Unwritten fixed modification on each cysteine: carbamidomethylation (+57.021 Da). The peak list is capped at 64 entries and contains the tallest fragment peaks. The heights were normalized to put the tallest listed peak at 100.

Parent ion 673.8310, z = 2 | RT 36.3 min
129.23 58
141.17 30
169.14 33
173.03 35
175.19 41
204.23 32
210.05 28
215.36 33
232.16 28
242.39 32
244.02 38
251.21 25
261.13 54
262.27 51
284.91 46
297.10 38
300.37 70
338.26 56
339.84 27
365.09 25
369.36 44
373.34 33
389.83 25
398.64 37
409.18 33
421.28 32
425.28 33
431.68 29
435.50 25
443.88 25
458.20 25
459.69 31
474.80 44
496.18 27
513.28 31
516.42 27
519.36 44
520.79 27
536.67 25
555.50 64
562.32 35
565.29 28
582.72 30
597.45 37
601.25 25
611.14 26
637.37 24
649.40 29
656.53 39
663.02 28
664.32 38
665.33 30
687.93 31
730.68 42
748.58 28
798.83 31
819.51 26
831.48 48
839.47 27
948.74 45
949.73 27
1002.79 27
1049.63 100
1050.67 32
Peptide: TPVTEAVTNSDGR, almost certain
Modified residues: none
Precursor error: +0.1 ppm
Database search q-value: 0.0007
Protein match: 5-hydroxyisourate hydrolase (DR_1161, Q9RV69)
Protein positions: 36-48
Measured neutral mass: 1345.647 Da
Explained peaks: 175.19 y1, 232.16 y2, 649.40 y6, 748.58 y7, 819.51 y8, 948.74 y9, 474.80 y9++, 1049.63 y10, 516.42 y10-H2O++, 949.73 y9 isotope, 1050.67 y10 isotope

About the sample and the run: Digestion was done with trypsin. Spectra were acquired by HCD fragmentation. Fragment masses are of low resolution, good to about 0.5 m/z.